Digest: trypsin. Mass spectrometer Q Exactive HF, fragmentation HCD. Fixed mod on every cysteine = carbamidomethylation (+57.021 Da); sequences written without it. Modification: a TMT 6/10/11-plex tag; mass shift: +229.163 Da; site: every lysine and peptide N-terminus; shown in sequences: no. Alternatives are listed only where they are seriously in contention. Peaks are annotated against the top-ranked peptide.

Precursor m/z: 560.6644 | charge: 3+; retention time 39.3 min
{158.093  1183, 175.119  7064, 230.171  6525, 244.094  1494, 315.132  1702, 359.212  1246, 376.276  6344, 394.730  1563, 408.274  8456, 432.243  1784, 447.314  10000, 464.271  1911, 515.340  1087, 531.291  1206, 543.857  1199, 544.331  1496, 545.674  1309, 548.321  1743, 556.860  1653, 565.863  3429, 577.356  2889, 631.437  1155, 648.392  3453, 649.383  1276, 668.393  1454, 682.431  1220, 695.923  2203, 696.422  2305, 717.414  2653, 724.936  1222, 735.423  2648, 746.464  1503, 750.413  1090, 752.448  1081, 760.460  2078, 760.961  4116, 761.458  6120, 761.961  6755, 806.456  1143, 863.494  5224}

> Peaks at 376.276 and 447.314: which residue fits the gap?
That is a gap of 71.038, so it matches alanine (A) (residue mass 71.037).

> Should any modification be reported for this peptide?
No, none.

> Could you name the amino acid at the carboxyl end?
Lysine [K].

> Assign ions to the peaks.
376.276: y1 +K
447.314: y2 +A
631.437: y4 +AL
746.464: y5 +D
464.271: b2 +AY
577.356: b3 +I
648.392: b4 +A
735.423: b5 +S
806.456: b6 +A
863.494: b7 +G
717.414: b5-H2O
244.094: int(GAD)
315.132: int(AGAD)
230.171: tag ion

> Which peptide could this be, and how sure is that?
AYIASAGADALAK
Match confidence: secure
Close rivals: nothing close